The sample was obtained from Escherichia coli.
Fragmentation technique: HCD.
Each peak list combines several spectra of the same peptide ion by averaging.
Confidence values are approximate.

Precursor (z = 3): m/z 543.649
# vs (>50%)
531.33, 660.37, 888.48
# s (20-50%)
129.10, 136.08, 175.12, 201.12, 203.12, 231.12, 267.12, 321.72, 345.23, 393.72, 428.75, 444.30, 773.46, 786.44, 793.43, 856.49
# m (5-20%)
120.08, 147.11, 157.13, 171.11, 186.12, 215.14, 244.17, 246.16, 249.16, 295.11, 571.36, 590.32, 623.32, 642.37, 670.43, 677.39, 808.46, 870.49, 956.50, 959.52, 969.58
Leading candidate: KKTVNVADIESVVAR
Conf.: 0.99
PTMs: none
Calculated monoisotopic mass: 1627.9257 Da
Intensity explained: 58%
Bonds covered: 11 of 14
Source protein: ATP-dependent Clp protease ATP-binding subunit ClpA (clpA, P0ABH9)
Protein's organism: Escherichia coli
Order not shown by the fragments: T3-N5
Peaks accounted for: y1 175.12, y2 246.16, y3 345.23, y4 444.30, y5 531.33, y6 660.37, y7 773.46, y8 888.48, y9 959.52, b2++ 129.10, b5 571.36, b6 670.43, b8 856.49, b8++ 428.75, b9 969.58, b3-NH3++ 171.11, int TV 201.12